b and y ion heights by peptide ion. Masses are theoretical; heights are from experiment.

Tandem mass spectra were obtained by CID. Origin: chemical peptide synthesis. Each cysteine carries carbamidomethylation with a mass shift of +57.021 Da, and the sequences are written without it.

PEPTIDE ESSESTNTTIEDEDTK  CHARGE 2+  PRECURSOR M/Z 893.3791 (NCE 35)
[
736.300 | 1.000 <y6>
849.384 | 0.960 <y7>
950.431 | 0.828 <y8>
1266.570 | 0.726 <y11>
1165.522 | 0.622 <y10>
1051.479 | 0.593 <y9>
1353.602 | 0.504 <y12>
607.257 | 0.367 <y5>
1538.598 | 0.266 <b14>
785.342 | 0.258 <y14 2+>
1050.459 | 0.135 <b10>
433.157 | 0.095 <b4>
520.189 | 0.093 <b5>
492.230 | 0.073 <y4>
1423.571 | 0.071 <b13>
677.304 | 0.053 <y12 2+>
475.719 | 0.051 <y8 2+>
304.114 | 0.042 <b3>
937.375 | 0.032 <b9>
1482.644 | 0.025 <y13>
363.187 | 0.022 <y3>
]

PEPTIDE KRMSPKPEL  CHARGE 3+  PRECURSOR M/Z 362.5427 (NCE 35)
[
477.763 | 1.000 <b8 2+>
132.102 | 0.714 <y1>
243.650 | 0.674 <y4 2+>
335.692 | 0.541 <y6 2+>
583.345 | 0.400 <y5>
486.292 | 0.340 <y4>
292.176 | 0.312 <y5 2+>
479.263 | 0.207 <y8 2+>
670.377 | 0.077 <y6>
503.276 | 0.065 <b4>
413.242 | 0.060 <b7 2+>
358.197 | 0.060 <y3>
600.329 | 0.057 <b5>
401.212 | 0.049 <y7 2+>
728.424 | 0.038 <b6>
285.203 | 0.035 <b2>
252.142 | 0.034 <b4 2+>
300.668 | 0.027 <b5 2+>
208.626 | 0.027 <b3 2+>
261.145 | 0.024 <y2>
801.417 | 0.016 <y7>
416.244 | 0.006 <b3>
143.105 | 0.005 <b2 2+>
]

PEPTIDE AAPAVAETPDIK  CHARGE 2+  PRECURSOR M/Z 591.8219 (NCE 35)
[
520.785 | 1.000 <y10 2+>
773.404 | 0.166 <y7>
472.258 | 0.116 <y9 2+>
472.277 | 0.116 <y4>
711.367 | 0.099 <b8>
410.240 | 0.083 <b5>
702.367 | 0.076 <y6>
481.277 | 0.058 <b6>
573.324 | 0.052 <y5>
872.472 | 0.040 <y8>
610.320 | 0.036 <b7>
311.171 | 0.025 <b4>
1036.531 | 0.025 <b11>
260.197 | 0.024 <y2>
1040.562 | 0.015 <y10>
923.447 | 0.012 <b10>
240.134 | 0.008 <b3>
943.509 | 0.007 <y9>
556.303 | 0.007 <y11 2+>
375.224 | 0.002 <y3>
808.420 | 0.001 <b9>
]

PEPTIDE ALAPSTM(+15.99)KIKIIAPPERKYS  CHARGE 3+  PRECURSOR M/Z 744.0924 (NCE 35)
[
876.457 | 1.000 <y7>
988.056 | 0.927 <y17 2+>
726.436 | 0.738 <b14 2+>
677.910 | 0.570 <b13 2+>
947.495 | 0.431 <y8>
585.849 | 0.405 <b11 2+>
1023.574 | 0.369 <y18 2+>
438.732 | 0.353 <y7 2+>
642.391 | 0.308 <b12 2+>
688.333 | 0.195 <b7>
779.405 | 0.150 <y6>
1060.579 | 0.147 <y9>
651.382 | 0.137 <y11 2+>
587.335 | 0.133 <y10 2+>
553.309 | 0.111 <y4>
939.529 | 0.103 <y16 2+>
474.251 | 0.089 <y8 2+>
1170.692 | 0.085 <b11>
541.298 | 0.075 <b6>
269.113 | 0.070 <y2>
529.307 | 0.067 <b10 2+>
981.582 | 0.067 <b18 2+>
1173.663 | 0.061 <y10>
929.512 | 0.060 <b9>
256.166 | 0.055 <b3>
1354.813 | 0.052 <b13>
707.924 | 0.045 <y12 2+>
839.484 | 0.044 <b16 2+>
440.250 | 0.031 <b5>
1057.607 | 0.031 <b10>
816.428 | 0.029 <b8>
390.206 | 0.026 <y6 2+>
1283.776 | 0.025 <b12>
277.158 | 0.025 <y4 2+>
845.490 | 0.023 <y14 2+>
353.218 | 0.019 <b4>
397.208 | 0.018 <y3>
917.535 | 0.016 <b17 2+>
408.718 | 0.013 <b8 2+>
1301.758 | 0.009 <y11>
465.260 | 0.003 <b9 2+>
]

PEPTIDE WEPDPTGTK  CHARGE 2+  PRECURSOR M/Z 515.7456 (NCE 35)
[
715.362 | 1.000 <y7>
316.129 | 0.433 <b2>
503.282 | 0.045 <y5>
358.185 | 0.038 <y7 2+>
844.405 | 0.008 <y8>
618.309 | 0.007 <y6>
528.209 | 0.006 <b4>
413.182 | 0.002 <b3>
252.145 | 0.002 <y5 2+>
884.378 | 0.002 <b8>
248.160 | 0.001 <y2>
422.706 | 0.001 <y8 2+>
305.182 | 0.001 <y3>
783.331 | 0.001 <b7>
147.113 | 0.001 <y1>
203.618 | 0.001 <y4 2+>
406.230 | 0.001 <y4>
625.262 | 0.001 <b5>
]

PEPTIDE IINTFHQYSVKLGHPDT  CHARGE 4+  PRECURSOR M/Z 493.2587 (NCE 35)
[
581.953 | 1.000 <y15 3+>
619.648 | 0.344 <y16 3+>
617.656 | 0.056 <b16 3+>
332.145 | 0.036 <y3>
543.939 | 0.036 <y14 3+>
546.963 | 0.036 <b14 3+>
227.175 | 0.033 <b2>
691.347 | 0.021 <y12 2+>
764.881 | 0.015 <y13 2+>
510.256 | 0.014 <y13 3+>
469.204 | 0.010 <y4>
815.405 | 0.008 <y14 2+>
639.310 | 0.008 <y6>
461.233 | 0.008 <y12 3+>
622.817 | 0.008 <y11 2+>
526.226 | 0.008 <y5>
433.740 | 0.006 <y8 2+>
442.266 | 0.006 <b4>
602.311 | 0.006 <b10 2+>
579.314 | 0.006 <b15 3+>
558.788 | 0.005 <y10 2+>
666.359 | 0.005 <b11 2+>
444.575 | 0.005 <b11 3+>
363.700 | 0.005 <b6 2+>
384.206 | 0.004 <y7 2+>
320.158 | 0.003 <y6 2+>
427.730 | 0.003 <b7 2+>
866.473 | 0.003 <y8>
415.547 | 0.003 <y11 3+>
767.405 | 0.003 <y7>
341.218 | 0.003 <b3>
235.092 | 0.002 <y2>
235.106 | 0.002 <y4 2+>
477.256 | 0.002 <y9 2+>
872.426 | 0.002 <y15 2+>
552.777 | 0.002 <b9 2+>
501.277 | 0.002 <b13 3+>
509.261 | 0.001 <b8 2+>
726.393 | 0.001 <b6>
318.507 | 0.001 <y9 3+>
256.473 | 0.001 <y7 3+>
868.468 | 0.001 <b15 2+>
1017.515 | 0.001 <b8>
854.452 | 0.001 <b7>
819.941 | 0.001 <b14 2+>
1203.616 | 0.001 <b10>
751.412 | 0.001 <b13 2+>
953.505 | 0.001 <y9>
263.616 | 0.001 <y5 2+>
1104.547 | 0.001 <b9>
]

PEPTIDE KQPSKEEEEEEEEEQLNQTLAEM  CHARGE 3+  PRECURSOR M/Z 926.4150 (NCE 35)
[
1214.554 | 1.000 <b10>
1250.072 | 0.960 <b21 2+>
1314.593 | 0.418 <b22 2+>
986.437 | 0.383 <b16 2+>
865.866 | 0.338 <b14 2+>
1107.488 | 0.298 <b18 2+>
801.344 | 0.233 <b13 2+>
1158.011 | 0.223 <b19 2+>
1043.458 | 0.163 <b17 2+>
736.823 | 0.146 <b12 2+>
806.371 | 0.111 <y7>
1261.042 | 0.104 <y21 2+>
1305.599 | 0.082 <y11>
1176.557 | 0.077 <y10>
1047.514 | 0.068 <y9>
672.302 | 0.068 <b11 2+>
607.780 | 0.045 <b10 2+>
692.328 | 0.042 <y6>
564.270 | 0.042 <y5>
543.259 | 0.038 <b9 2+>
463.222 | 0.029 <y4>
350.138 | 0.029 <y3>
1434.642 | 0.020 <y12>
698.383 | 0.019 <b6>
478.738 | 0.018 <b8 2+>
279.101 | 0.017 <y2>
1563.684 | 0.016 <y13>
1085.511 | 0.015 <b9>
569.341 | 0.015 <b5>
1169.000 | 0.014 <y19 2+>
956.468 | 0.012 <b8>
441.246 | 0.008 <b4>
1343.596 | 0.007 <b11>
414.217 | 0.006 <b7 2+>
1692.727 | 0.006 <y14>
929.895 | 0.005 <b15 2+>
354.214 | 0.003 <b3>
1212.516 | 0.003 <y20 2+>
919.455 | 0.002 <y8>
1325.071 | 0.001 <y22 2+>
1950.812 | 0.001 <y16>
1821.770 | 0.001 <y15>
1858.782 | 0.001 <b15>
1472.639 | 0.001 <b12>
1971.867 | 0.001 <b16>
1730.724 | 0.001 <b14>
]